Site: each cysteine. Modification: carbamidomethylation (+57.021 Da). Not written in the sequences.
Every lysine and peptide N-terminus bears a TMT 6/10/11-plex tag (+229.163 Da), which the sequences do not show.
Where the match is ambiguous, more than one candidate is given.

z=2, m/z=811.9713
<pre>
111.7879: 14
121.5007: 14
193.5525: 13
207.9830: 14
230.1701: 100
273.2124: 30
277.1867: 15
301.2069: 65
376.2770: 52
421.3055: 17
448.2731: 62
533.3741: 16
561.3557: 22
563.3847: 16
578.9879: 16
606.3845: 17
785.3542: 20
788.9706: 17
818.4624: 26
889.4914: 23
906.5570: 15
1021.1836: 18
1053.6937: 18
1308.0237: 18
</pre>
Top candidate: AFLQEAQVMK (near certain, 99%)
Formula: C68[13C]8H125N15[15N]2O19S | Monoisotopic mass: 1621.9267 Da | Mass error: +0.8 ppm | Cleavages seen: 7 of 9 | Protein match: Proto-oncogene tyrosine-protein kinase Src (SRC, P12931) | Observed mass: 1621.928 Da | Cleavage: one end was not made by the enzyme | Stretches of unproven order: Q4-E5, V8-M9
Labelled peaks: 376.2770 = y1+, 606.3845 = y3+, 301.2069 = b1+, 448.2731 = b2+, 561.3557 = b3+, 818.4624 = b5+, 889.4914 = b6+, 273.2124 = a1+, 533.3741 = a3+, 230.1701 = intact tag

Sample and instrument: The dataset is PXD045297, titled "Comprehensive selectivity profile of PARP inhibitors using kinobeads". The sample was prepared from Homo sapiens. Conditions of this sample: material: lysate mix of HEK293, K-562, HepG2 cells and placenta; method: kinobeads pull-down, TMT labelled. The enzyme used for digestion was trypsin.